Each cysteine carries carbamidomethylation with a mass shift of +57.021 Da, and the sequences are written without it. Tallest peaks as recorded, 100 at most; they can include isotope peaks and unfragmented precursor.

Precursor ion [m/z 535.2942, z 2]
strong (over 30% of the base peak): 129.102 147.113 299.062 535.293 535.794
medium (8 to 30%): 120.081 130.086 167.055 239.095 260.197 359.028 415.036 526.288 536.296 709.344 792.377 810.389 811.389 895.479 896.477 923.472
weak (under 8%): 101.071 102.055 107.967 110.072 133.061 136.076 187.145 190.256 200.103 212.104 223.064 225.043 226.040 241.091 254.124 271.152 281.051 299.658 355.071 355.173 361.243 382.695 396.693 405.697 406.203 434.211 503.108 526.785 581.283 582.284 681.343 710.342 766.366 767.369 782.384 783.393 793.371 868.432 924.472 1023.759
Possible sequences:
* NRYFQTIK - 99%
Modified residues: none; Monoisotopic mass: 1068.5716 Da; Mass error: +2.1 ppm; Explained intensity: 73%; Cleavages seen: 6 of 7; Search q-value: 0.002; From protein: Complement C3 (C3, P01027); Organism: Mus musculus; Order taken from the database: N1-R2
Fragment annotation: immonium Q (101.07) | immonium F (120.08) | y1-18 (129.10) | y1-17 (130.09) | immonium Y (136.08) | y1 (147.11) | b2-17 (254.12) | y2 (260.20) | b2 (271.15) | b5^2 (355.17) | y3 (361.24) | b6-18^2 (396.69) | b6^2 (405.70) | b3 (434.21) | p-18^2 (526.29) | p^2 (535.29) | p^2+i (535.79) | p^2+2i (536.30) | b4 (581.28) | b4+i (582.28) | a5 (681.34) | b5 (709.34) | b5+i (710.34) | b6-18 (792.38) | b6-17 (793.37) | b6 (810.39) | b6+i (811.39) | a7 (895.48) | a7+i (896.48) | b7 (923.47) | b7+i (924.47)

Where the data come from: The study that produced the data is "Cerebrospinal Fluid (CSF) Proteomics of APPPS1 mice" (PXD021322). The specimen is from Mus musculus. The protease used was trypsin. Spectra were recorded on Q Exactive using HCD fragmentation.